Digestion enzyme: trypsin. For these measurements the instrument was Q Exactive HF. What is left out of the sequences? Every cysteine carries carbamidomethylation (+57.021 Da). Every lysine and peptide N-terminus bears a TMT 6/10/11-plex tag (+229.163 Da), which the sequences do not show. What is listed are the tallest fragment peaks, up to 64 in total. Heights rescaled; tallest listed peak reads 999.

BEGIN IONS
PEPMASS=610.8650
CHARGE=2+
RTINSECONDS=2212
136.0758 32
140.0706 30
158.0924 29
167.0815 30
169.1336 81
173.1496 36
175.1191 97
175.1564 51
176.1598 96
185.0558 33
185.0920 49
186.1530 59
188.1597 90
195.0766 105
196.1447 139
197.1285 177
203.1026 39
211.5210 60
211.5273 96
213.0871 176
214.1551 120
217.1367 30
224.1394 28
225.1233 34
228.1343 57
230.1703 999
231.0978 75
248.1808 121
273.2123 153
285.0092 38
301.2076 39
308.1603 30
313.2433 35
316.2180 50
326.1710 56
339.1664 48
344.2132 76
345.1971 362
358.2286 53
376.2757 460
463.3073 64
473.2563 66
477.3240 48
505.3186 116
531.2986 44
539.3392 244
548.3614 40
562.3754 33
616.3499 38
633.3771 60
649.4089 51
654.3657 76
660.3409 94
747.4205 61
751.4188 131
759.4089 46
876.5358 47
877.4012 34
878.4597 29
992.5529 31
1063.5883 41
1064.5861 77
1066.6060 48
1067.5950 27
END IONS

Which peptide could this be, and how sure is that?
* N(+0.98)QVTATK | very strong

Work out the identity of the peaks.
ion	m/z
tag ion	230.17
b1	345.20
y1	376.28
b2	473.26
y2	477.32
y3	548.36
y4	649.41
y6	876.54

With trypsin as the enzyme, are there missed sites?
No.